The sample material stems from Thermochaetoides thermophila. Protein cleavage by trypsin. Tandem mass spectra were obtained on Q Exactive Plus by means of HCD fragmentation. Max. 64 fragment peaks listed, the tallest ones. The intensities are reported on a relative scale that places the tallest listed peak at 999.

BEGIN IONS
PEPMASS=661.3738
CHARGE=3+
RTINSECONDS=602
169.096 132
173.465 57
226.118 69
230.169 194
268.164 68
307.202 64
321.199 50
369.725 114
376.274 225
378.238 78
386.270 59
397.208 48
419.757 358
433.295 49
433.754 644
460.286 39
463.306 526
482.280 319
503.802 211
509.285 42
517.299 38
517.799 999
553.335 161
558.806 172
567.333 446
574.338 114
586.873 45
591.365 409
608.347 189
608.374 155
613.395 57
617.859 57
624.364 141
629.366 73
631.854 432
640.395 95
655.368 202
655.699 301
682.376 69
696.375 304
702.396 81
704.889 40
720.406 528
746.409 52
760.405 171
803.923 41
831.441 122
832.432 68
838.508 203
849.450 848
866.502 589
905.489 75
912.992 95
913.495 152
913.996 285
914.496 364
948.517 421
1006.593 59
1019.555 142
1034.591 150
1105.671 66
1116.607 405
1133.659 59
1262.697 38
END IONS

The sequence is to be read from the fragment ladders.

The 3+ precursor at m/z 661.3738 corresponds to a neutral mass of 1981.100 Da.

Beginning at water plus a proton (19.018), read the y ions from the C-terminus:
y1 376.274: +357.256 = K(+229.16)
y2 463.306: +87.032 = S
y3 591.365: +128.059 = Q
y4 720.406: +129.041 = E
y5 849.450: +129.044 = E
y6 948.517: +99.067 = V
y7 1019.555: +71.038 = A
y8 1116.607: +97.052 = P
From the last y ion up to MH+: 865.50 = residues left unassigned

Start at 1.007 (a proton) and follow the b series from the N-terminus:
b1 386.270: +385.263 = R with the terminal +229.16
b 866.502: +480.232 = residues left unassigned
b 1034.591: +168.089 = a gap that could be A + P
b 1133.659: +99.068 = V
b 1262.697: +129.038 = E

From these steps alone: (tmt)-R(480.232 Da)PAVEEQSK(tmt).

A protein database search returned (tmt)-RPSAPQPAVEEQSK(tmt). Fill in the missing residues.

The gap of 480.232 is PSAPQ, calculated 480.233.
Whole peptide: calculated 1981.100 Da, measured 1981.100.

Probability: 0.99
Annotation: 169.096: AP internal, 226.118: PQ internal, 230.169: whole tag, 268.164: PAV internal, 321.199: b4++, 369.725: b5++, 376.274: y1+, 386.270: b1+, 397.208: PAVE internal, 433.754: b6++, 463.306: y2+, 482.280: b7++, 509.285: b8-NH3++, 517.799: b8++, 558.806: y8++, 567.333: b9++, 574.338: y3-NH3+, 591.365: y3+, 624.364: b4-NH3+, 631.854: b10++, 655.368: precursor-H2O+++, 655.699: precursor-NH3+++, 696.375: b11++, 702.396: y4-H2O+, 720.406: y4+, 760.405: b12++, 803.923: b13++, 831.441: y5-H2O+, 838.508: a6+, 849.450: y5+, 866.502: b6+, 948.517: y6+, 1006.593: a8+, 1019.555: y7+, 1034.591: b8+, 1105.671: a9+, 1116.607: y8+, 1133.659: b9+, 1262.697: b10+